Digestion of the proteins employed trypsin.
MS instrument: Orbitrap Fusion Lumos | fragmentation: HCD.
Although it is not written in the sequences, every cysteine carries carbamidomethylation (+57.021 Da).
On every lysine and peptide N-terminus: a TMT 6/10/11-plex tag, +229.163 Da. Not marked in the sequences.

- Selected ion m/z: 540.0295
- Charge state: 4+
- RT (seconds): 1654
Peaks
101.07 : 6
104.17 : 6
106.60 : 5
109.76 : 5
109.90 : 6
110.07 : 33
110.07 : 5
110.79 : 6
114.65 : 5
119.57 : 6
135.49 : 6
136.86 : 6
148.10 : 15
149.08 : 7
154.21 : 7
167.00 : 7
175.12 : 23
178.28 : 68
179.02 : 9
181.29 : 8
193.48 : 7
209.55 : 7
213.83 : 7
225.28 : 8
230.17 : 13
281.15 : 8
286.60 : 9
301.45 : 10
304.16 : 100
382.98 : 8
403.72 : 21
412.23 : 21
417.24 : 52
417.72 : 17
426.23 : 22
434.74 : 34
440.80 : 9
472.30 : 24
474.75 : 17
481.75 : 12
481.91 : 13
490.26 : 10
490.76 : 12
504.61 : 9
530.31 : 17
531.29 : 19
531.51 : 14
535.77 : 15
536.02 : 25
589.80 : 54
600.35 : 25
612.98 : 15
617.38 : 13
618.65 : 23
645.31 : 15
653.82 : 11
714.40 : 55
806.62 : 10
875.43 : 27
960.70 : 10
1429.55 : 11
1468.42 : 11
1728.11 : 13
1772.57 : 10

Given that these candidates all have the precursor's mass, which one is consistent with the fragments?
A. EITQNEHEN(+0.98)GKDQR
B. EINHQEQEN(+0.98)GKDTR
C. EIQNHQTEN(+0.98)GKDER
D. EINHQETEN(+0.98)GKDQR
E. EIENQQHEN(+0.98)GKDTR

The answer is C.

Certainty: firm, 99%
Assignments: 101.07 is immonium Q | 110.07 is immonium H | 175.12 is y1 | 230.17 is tag ion | 304.16 is y2 | 417.24 is y5++ | 417.72 is b5-NH3++ | 426.23 is b5++ | 472.30 is b2 | 474.75 is y6++ | 481.75 is b6-NH3++ | 481.91 is y10+++ | 490.26 is b6++ | 490.76 is b6++ iso1 | 530.31 is internal N(+0.98)GK | 535.77 is prec-NH3++++ | 536.02 is prec-NH3++++ iso1 | 589.80 is y8++ | 600.35 is b3 | 618.65 is b12+++ | 645.31 is y9-NH3++ | 653.82 is y9++ | 714.40 is b4